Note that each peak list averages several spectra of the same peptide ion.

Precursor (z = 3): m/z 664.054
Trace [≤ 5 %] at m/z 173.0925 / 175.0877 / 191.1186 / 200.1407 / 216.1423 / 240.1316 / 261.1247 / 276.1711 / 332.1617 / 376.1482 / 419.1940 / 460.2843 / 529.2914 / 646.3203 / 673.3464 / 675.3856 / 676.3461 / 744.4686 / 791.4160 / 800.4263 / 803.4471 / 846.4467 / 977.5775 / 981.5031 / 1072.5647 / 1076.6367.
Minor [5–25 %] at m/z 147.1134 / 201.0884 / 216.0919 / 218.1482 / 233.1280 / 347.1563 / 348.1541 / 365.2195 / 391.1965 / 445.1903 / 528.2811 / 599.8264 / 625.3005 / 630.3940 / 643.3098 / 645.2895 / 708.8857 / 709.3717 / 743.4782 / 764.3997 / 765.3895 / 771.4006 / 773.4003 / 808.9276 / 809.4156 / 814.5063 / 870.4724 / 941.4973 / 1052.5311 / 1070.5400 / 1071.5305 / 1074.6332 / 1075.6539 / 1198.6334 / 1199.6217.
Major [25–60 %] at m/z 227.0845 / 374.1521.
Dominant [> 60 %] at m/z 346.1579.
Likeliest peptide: TNKFAIQIPYALGIIATR 90%
Chemical formula: C93H152N24O24
Matched intensity: 17%
Cleavages seen: 11 of 17
Protein's organism: Escherichia coli
Fragment annotation: 216.0919 (b2), 276.1711 (y2), 460.2843 (y4), 529.2914 (y10-NH3++), 630.3940 (y6), 675.3856 (b6), 709.3717 (b13++), 743.4782 (y7), 803.4471 (b7), 814.5063 (y8), 977.5775 (y9), 1074.6332 (y10), 1075.6539 (y10 isotope)

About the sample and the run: The sample was sourced from Escherichia coli. Precursor fragmentation: HCD.